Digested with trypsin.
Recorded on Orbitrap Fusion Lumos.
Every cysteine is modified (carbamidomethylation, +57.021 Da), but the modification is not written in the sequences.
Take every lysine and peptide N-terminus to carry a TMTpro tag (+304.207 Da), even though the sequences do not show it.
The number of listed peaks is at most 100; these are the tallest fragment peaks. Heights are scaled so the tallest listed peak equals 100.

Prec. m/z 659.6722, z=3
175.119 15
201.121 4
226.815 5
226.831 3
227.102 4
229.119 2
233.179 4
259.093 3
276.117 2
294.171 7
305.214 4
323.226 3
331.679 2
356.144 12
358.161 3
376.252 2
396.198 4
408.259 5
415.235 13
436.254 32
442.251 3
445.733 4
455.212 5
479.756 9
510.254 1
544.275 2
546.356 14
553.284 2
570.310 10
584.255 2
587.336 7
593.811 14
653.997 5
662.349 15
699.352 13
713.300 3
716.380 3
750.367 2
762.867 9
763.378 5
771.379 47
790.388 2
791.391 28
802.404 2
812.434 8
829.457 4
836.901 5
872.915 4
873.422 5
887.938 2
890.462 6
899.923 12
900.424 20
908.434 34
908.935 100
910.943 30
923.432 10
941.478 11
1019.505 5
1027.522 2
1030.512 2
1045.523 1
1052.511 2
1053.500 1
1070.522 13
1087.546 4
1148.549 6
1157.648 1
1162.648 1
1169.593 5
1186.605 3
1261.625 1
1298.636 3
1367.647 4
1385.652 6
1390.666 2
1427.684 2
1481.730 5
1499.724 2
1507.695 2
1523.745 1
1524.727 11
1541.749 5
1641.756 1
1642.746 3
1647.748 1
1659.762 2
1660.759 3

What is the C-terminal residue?
R = arginine.

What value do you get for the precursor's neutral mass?
That works out to 1975.995 Da: (m/z − 1.00728) × 3.

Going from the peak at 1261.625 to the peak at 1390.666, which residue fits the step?
Measured gap 129.041 versus residue mass 129.043: a match to glutamate (E).

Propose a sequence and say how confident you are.
MPEEVEELEQQRR (99%)

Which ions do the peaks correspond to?
175.119 [y1], 587.336 [y4], 294.171 [y4++], 716.380 [y5], 829.457 [y6], 415.235 [y6++], 479.756 [y7++], 1087.546 [y8], 544.275 [y8++], 1186.605 [y9], 593.811 [y9++], 1541.749 [y12], 771.379 [y12++], 436.254 [b1], 662.349 [b3], 791.391 [b4], 890.462 [b5], 1019.505 [b6], 1148.549 [b7], 1261.625 [b8], 1390.666 [b9], 442.251 [y3-NH3], 570.310 [y4-NH3], 699.352 [y5-NH3], 812.434 [y6-NH3], 941.478 [y7-NH3], 1070.522 [y8-NH3], 1169.593 [y9-NH3], 1298.636 [y10-NH3], 1427.684 [y11-NH3], 1523.745 [y12-H2O], 1524.727 [y12-NH3], 762.867 [y12-NH3++], 408.259 [a1], 653.997 [precursor-NH3+++], 201.121 [internal-EV-CO], 227.102 [internal-PE], 229.119 [internal-EV], 259.093 [internal-EE], 356.144 [internal-PEE], 358.161 [internal-EEV], 455.212 [internal-PEEV], 584.255 [internal-PEEVE], 713.300 [internal-PEEVEE], 305.214 [tag ion]

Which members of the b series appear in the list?
b1, b3, b4, b5, b6, b7, b8 and b9.

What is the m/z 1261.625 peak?
Peak at m/z 1261.625, assigned b8: the first 8 residues (MPEEVEEL), charge 1+.